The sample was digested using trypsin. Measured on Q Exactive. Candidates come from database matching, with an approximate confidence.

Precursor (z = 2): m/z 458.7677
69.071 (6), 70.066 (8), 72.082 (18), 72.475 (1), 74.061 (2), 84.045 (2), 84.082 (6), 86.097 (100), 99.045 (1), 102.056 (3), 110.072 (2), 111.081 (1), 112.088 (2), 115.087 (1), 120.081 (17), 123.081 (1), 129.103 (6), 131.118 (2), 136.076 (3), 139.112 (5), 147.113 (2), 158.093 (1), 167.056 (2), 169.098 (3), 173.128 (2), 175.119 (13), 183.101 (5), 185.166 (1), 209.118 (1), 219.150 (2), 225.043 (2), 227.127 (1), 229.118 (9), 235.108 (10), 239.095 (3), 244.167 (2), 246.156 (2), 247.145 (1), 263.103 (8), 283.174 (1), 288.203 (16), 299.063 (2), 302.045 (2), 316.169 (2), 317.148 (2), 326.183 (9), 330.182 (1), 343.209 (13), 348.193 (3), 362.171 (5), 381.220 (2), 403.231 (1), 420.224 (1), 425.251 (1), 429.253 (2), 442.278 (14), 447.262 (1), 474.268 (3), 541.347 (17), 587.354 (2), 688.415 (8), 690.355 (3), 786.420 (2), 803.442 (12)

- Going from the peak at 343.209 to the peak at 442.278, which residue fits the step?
  Gap 99.069: valine (V), residue mass 99.068.

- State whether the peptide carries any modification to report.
  Reportable modification: yes; deamidation on N2.

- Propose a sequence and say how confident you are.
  {"IN(deam)FVVPAR": 0.99}

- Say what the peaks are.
  175.119 → y1
246.156 → y2
343.209 → y3
442.278 → y4
541.347 → y5
688.415 → y6
803.442 → y7
229.118 → b2
158.093 → y1-17
326.183 → y3-17
425.251 → y4-17
786.420 → y7-17
348.193 → a3
169.098 → internal PA
219.150 → internal FV-28
235.108 → internal N(deam)F-28
247.145 → internal FV
263.103 → internal N(deam)F
362.171 → internal N(deam)FV
70.066 → P immonium
72.082 → V immonium
86.097 → L/I immonium
112.088 → R-17 immonium
120.081 → F immonium

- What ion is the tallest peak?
  The peak at m/z 86.097 comes from L/I immonium, that is, the immonium ion of leucine or isoleucine.

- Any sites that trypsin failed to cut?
  Zero.